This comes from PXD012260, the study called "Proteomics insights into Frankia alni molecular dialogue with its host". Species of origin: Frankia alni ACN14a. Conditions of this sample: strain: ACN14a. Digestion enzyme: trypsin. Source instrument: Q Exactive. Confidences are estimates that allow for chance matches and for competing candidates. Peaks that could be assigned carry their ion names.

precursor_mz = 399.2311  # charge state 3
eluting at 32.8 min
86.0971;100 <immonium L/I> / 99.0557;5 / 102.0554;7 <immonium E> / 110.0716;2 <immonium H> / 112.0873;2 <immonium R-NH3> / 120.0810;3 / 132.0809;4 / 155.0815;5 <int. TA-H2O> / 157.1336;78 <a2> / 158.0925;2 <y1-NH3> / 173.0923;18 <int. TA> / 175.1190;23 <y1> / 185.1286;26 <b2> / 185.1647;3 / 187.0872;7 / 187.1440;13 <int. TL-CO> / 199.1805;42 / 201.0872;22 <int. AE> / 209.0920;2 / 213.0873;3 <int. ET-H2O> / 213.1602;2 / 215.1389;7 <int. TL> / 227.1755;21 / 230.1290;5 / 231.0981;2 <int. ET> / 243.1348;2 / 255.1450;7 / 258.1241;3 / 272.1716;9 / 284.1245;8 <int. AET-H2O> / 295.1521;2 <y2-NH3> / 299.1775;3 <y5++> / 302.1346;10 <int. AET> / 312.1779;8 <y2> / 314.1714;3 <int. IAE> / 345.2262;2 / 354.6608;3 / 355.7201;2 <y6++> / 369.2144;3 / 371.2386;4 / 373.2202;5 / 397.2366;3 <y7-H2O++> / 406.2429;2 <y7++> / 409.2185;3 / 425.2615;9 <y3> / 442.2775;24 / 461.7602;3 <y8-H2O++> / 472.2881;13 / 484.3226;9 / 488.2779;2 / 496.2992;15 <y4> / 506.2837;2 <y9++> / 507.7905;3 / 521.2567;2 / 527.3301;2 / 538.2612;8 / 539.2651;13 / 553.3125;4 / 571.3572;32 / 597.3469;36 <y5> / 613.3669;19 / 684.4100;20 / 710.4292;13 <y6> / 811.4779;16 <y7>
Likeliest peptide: AIAETLTAIHR
Estimated confidence: 99%
Modifications: none
Precursor error: -0.5 ppm
Explained intensity: 61%
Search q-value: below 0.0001
Protein: Delta-aminolevulinic acid dehydratase (hemB, Q0RS14)
Neutral mass: 1194.671 Da
Residues the ladder does not order: A1-I2, A3-E4